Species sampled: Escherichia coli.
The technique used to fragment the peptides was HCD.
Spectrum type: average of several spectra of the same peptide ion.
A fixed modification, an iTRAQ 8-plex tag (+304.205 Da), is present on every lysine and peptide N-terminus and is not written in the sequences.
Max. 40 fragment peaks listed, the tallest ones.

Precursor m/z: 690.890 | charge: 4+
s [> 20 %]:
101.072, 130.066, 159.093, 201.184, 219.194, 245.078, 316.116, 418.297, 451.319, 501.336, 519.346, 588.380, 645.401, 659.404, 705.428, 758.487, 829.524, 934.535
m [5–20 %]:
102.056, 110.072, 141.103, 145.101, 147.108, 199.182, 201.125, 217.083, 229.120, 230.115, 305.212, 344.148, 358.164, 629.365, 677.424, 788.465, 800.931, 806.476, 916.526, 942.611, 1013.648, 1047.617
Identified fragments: 451.32 -> y1 +K | 588.38 -> y2 +H | 645.40 -> y3 +G | 758.49 -> y4 +L | 829.52 -> y5 +A | 942.61 -> y6 +L | 1013.65 -> y7 +A | 629.37 -> y9^2 +DE | 800.93 -> y12^2 +DEV | 418.30 -> b1 +L | 519.35 -> b2 +T | 705.43 -> b3 +W | 806.48 -> b4 +T | 934.54 -> b5 +Q | 1047.62 -> b6 +L | 501.34 -> b2-H2O | 788.47 -> b4-H2O | 916.53 -> b5-H2O | 201.13 -> internal LD-CO | 217.08 -> internal DE-CO | 229.12 -> internal LD | 230.12 -> internal TQ | 245.08 -> internal DE | 316.12 -> internal DEA | 344.15 -> internal DEV | 358.16 -> internal LDE | 101.07 -> Q immonium | 102.06 -> E immonium | 110.07 -> H immonium | 159.09 -> W immonium | 305.21 -> cleaved tag
Potential peptides:
1. LTWTQLLDEVDEALALGHK - firm
Formula: C111[13C]14H202N30[15N]2O37
Monoisotopic mass: 2759.5319 Da
Cleavages seen: 15 of 18
Species: Escherichia coli
Order not fixed by the main ion series: D8-V10, D11-E12